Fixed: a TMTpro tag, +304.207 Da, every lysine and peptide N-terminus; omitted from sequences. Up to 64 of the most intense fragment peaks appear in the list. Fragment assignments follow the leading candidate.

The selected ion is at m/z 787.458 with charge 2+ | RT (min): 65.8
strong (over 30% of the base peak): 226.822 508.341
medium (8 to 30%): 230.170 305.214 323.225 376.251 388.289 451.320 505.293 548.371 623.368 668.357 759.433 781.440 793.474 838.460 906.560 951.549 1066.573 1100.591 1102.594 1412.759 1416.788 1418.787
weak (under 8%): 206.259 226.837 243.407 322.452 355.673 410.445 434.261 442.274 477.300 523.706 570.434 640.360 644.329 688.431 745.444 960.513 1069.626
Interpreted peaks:
mz,ion
451.320,y1 +K
508.341,y2 +G
623.368,y3 +N[Deamidated]
793.474,y5 +GL
906.560,y6 +L
1069.626,y7 +Y
376.251,b1 +A
505.293,b2 +E
668.357,b3 +Y
781.440,b4 +L
838.460,b5 +G
951.549,b6 +L
1066.573,b7 +N[Deamidated]
477.300,a2
640.360,a3
305.214,intact tag
Putative peptide: AEYLGLN[Deamidated]GK (0.99)
Mods: deamidation on N7
Formula: C59[13C]14H118N12[15N]4O21
Theoretical neutral mass: 1572.9009 Da
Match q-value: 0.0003
Source protein: Uncharacterized protein TP-0789 domain-containing protein (Bd3159, Q6MIJ7)
Species: Bdellovibrio bacteriovorus
Order not shown by the fragments: none

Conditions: The digest was prepared with trypsin. Instrument | Orbitrap Fusion Lumos.